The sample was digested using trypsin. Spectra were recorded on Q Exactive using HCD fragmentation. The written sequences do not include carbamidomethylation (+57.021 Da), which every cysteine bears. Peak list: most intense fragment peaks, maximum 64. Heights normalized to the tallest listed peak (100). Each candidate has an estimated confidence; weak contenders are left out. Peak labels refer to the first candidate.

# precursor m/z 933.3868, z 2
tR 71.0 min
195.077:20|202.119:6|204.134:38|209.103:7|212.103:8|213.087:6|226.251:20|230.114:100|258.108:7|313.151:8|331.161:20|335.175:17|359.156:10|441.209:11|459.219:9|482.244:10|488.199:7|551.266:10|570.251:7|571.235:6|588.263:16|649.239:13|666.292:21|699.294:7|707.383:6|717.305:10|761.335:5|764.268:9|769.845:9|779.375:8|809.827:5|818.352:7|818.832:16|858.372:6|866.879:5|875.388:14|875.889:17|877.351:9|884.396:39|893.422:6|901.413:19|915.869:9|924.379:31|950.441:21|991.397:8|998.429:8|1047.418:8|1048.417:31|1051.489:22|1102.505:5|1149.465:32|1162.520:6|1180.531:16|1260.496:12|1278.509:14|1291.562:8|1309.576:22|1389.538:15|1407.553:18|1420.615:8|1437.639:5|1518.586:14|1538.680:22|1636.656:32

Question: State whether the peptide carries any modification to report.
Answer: Modified: yes (phosphorylation on S12).

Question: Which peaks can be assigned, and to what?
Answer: 204.134: y(2) | 335.175: y(3) | 482.244: y(4) | 649.239: y(5) | 764.268: y(6) | 877.351: y(7) | 991.397: y(8) | 1048.417: y(9) | 1149.465: y(10) | 1278.509: y(11) | 1407.553: y(12) | 1636.656: y(14) | 818.832: y(14)(2+) | 230.114: b(2) | 331.161: b(3) | 459.219: b(4) | 588.263: b(5) | 717.305: b(6) | 818.352: b(7) | 1102.505: b(10) | 551.266: y(5)-H3PO4 | 666.292: y(6)-H3PO4 | 779.375: y(7)-H3PO4 | 893.422: y(8)-H3PO4 | 950.441: y(9)-H3PO4 | 1051.489: y(10)-H3PO4 | 1180.531: y(11)-H3PO4 | 1260.496: y(11)-H2O | 1309.576: y(12)-H3PO4 | 1389.538: y(12)-H2O | 1437.639: y(13)-H3PO4 | 1518.586: y(13)-NH3 | 1538.680: y(14)-H3PO4 | 769.845: y(14)-H3PO4(2+) | 809.827: y(14)-H2O(2+) | 212.103: b(2)-H2O | 213.087: b(2)-NH3 | 313.151: b(3)-H2O | 441.209: b(4)-H2O | 570.251: b(5)-H2O | 571.235: b(5)-NH3 | 699.294: b(6)-H2O | 202.119: a(2) | 884.396: precursor-H3PO4(2+) | 924.379: precursor-H2O(2+) | 258.108: QE internal | 359.156: TQE internal | 488.199: TQEE internal

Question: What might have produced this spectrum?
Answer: TQTQEETGNLDS(ph)FMGK
Conf.: very high, 99%
Not ruled out: none in contention

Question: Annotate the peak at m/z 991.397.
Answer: Peak m/z 991.397 -> y(8): the last 8 residues (NLDSFMGK), charge 1+.

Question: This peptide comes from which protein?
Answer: LysM domain receptor-like kinase 4 (LYK4, O64825), residues 303 to 318 (shared; other genes: 4).